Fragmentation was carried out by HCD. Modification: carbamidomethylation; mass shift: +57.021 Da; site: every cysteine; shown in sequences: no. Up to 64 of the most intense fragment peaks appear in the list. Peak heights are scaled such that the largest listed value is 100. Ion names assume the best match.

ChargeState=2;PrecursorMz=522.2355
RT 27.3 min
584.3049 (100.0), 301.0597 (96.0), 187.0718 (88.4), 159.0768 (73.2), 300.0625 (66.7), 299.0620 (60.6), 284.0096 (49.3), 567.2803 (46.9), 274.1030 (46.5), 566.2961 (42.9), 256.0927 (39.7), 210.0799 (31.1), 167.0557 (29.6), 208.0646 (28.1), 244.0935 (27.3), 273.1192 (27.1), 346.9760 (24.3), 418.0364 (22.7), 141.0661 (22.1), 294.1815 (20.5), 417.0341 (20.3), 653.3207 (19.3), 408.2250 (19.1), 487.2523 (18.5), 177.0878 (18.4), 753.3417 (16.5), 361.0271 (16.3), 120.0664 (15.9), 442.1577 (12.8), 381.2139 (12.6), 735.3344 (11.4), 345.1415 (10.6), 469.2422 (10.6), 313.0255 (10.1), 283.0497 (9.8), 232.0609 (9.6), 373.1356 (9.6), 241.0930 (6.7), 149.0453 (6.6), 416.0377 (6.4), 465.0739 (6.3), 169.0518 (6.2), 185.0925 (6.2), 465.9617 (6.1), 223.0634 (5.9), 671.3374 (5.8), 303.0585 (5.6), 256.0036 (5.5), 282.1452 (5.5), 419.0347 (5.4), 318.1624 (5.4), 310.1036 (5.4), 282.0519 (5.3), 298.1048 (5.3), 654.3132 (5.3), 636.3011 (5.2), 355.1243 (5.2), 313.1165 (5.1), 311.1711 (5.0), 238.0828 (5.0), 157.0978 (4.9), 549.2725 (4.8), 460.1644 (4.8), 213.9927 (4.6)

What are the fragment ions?
| m/z | ion |
|---|---|
| 120.0664 | y1 |
| 177.0878 | y2 |
| 487.2523 | y5 |
| 584.3049 | y6 |
| 671.3374 | y7 |
| 187.0718 | b2 |
| 244.0935 | b3 |
| 373.1356 | b4 |
| 460.1644 | b5 |
| 753.3417 | b8 |
| 273.1192 | y3-H2O |
| 274.1030 | y3-NH3 |
| 469.2422 | y5-H2O |
| 566.2961 | y6-H2O |
| 567.2803 | y6-NH3 |
| 653.3207 | y7-H2O |
| 654.3132 | y7-NH3 |
| 355.1243 | b4-H2O |
| 442.1577 | b5-H2O |
| 735.3344 | b8-H2O |
| 159.0768 | a2 |
| 345.1415 | a4 |
| 157.0978 | int(SP-CO) |
| 185.0925 | int(SP) |
| 282.1452 | int(SPP) |
| 294.1815 | int(PPV) |
| 311.1711 | int(PVN) |
| 381.2139 | int(SPPV) |
| 408.2250 | int(PPVN) |

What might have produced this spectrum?
GEGESPPVNGT (very strong, 99%)

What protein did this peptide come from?
MARCKS-related protein (MARCKSL1, P49006), residues 44 to 54.

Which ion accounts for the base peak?
m/z 584.3049 is y6: the last 6 residues (PPVNGT), charge 1+.